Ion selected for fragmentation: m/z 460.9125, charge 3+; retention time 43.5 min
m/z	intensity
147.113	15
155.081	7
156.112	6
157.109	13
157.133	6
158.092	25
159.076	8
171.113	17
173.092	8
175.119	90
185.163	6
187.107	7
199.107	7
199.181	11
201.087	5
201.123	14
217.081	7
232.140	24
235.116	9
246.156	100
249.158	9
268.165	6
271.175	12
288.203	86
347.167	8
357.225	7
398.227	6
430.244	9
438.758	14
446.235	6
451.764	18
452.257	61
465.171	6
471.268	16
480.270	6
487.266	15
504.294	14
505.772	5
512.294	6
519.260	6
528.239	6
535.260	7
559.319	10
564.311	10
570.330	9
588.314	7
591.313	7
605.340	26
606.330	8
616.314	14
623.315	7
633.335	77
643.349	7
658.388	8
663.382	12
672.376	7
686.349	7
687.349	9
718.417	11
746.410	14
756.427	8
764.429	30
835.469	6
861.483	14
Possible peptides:
1. GLAESGAHVIVN[Deamidated]GR (confidence 99%)
Modified residues: deamidation on N12; Mass error: -0.0 ppm; Bond coverage: 9 of 13; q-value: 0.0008; Protein: Short-chain dehydrogenase/reductase SDR (Rmet_4076, Q1LFY2); Organism: Cupriavidus metallidurans
Fragment assignments: {"y(1)": 175.119, "y(2)": 232.140, "y(3)": 347.167, "y(4)": 446.235, "y(5)": 559.319, "y(6)": 658.388, "y(7)++": 398.227, "y(10)++": 505.772, "b(2)": 171.113, "y(1)-H2O": 157.109, "y(1)-NH3": 158.092}

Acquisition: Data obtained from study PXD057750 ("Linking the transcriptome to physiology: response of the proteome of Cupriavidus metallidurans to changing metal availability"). Sample source (organism): Cupriavidus metallidurans CH34. Sample conditions: medium: Tris-buffered mineral salt medium with sodium gluconate. Peptides were produced with trypsin as the protease. Spectra were recorded on Orbitrap Exploris 480 using HCD fragmentation.